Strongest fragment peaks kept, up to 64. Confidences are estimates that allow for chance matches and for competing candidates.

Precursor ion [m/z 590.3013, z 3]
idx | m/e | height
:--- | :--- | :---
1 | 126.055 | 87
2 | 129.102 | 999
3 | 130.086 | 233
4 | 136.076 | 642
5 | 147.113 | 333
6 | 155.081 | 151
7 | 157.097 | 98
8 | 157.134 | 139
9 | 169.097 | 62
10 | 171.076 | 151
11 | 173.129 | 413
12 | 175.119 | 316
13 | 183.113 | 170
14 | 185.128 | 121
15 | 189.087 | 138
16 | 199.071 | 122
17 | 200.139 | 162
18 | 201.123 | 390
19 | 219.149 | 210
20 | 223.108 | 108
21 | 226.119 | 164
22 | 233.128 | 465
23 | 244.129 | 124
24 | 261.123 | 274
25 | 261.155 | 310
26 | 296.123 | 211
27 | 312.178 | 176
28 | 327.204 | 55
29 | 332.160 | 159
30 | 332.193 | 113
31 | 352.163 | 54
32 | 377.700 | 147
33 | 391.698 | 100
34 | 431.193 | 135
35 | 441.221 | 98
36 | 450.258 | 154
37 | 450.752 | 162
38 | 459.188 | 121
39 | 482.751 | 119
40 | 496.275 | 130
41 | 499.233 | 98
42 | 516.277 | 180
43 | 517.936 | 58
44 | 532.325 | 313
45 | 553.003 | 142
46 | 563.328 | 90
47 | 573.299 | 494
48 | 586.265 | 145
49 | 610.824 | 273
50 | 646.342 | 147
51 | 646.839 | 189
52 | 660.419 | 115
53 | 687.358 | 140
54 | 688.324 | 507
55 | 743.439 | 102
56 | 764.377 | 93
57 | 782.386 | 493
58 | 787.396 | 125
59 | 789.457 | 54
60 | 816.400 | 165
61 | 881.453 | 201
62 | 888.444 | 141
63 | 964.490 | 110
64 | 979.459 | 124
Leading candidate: M(ox)TIHSPVVTVDGPSGAGK
P(correct): 0.98
Mods: oxidation on M1 | Elemental formula: C75H125N21O26S | Calculated mass: 1767.8825 Da | Mass error: -0.3 ppm | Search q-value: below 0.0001 | Protein match: Cytidylate kinase (cmk, B6EIX9) | Residues: 1-18 | Protein's organism: Aliivibrio salmonicida | Neutral mass: 1767.882 Da | Order taken from the database: M1-H4, P6-V7, P13-S14, G15-G17
Explained peaks:
129.102	y1-H2O
688.324	y8
573.299	y7
782.386	b7
147.113	y1
130.086	y1-NH3
881.453	b8
516.277	y6
586.265	b5
888.444	y10
787.396	y9
482.751	b9-H2O²⁺
332.193	y4
964.490	b9-H2O
391.698	b7²⁺
499.233	b4
764.377	b7-H2O

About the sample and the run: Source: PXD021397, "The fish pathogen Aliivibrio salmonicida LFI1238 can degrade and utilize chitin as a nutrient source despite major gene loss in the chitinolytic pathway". The sample material stems from Aliivibrio salmonicida LFI1238. Experimental condition: strain: LFI1238; medium: minimal medium with 1% beta-chitin as sole carbon source; time: mid-exponential phase. Digestion of the proteins employed trypsin. Run on Q Exactive, fragmented with HCD.